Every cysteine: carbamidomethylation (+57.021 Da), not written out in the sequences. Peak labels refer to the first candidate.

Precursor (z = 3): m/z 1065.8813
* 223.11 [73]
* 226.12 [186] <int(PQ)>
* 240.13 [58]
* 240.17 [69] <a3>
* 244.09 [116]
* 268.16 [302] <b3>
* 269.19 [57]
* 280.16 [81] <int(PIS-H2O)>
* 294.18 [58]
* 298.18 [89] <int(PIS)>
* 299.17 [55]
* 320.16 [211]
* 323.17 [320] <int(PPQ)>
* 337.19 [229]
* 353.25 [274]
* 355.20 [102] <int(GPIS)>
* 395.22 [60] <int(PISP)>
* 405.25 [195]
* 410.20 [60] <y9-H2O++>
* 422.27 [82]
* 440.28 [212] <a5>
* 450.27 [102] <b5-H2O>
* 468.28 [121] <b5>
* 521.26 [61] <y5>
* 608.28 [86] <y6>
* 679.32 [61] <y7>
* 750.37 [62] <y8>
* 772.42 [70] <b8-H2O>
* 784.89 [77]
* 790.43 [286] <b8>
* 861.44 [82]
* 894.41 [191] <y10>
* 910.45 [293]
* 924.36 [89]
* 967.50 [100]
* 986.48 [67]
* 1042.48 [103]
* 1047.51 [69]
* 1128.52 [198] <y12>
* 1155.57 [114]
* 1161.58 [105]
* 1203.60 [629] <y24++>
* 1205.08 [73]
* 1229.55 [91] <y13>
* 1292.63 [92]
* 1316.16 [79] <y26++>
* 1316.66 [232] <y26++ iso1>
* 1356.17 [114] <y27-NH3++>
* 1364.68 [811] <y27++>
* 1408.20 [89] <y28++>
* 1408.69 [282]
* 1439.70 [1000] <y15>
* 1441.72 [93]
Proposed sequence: LGPISPPQPPSVSAWNKPLTSFGSAASSEGTK (90%)
Calculated mass: 3194.6248 Da
Intensity explained: 65%
Stretches of unproven order: L1-P3, P7-Q8, P9-K17, P18-L19, S21-F22, G23-S24, S28-K32

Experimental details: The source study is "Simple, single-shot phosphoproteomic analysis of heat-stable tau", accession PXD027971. Organisms in this study: Macaca mulatta and Rattus norvegicus. The study develops an antibody-free, single-shot LC-MS/MS method to profile phosphorylation across the whole heat-stable tau protein, first in young versus aged rat frontal cortex and then in rhesus macaque prefrontal cortex. Macaques of different ages, young (<18 years) and aged (>18 years), including an aged animal with known low tau phosphorylation, were analysed. Each sample was run as total lysate and after TiO2 phosphopeptide enrichment, using either DTT or TCEP reduction. Sample details: material: dorsolateral prefrontal cortex; time: 19.5 years of age; age group: aged, low tau phosphorylation; extract: heat-stable fraction, total lysate (unenriched). Digest: trypsin. The measurements were made on Q Exactive.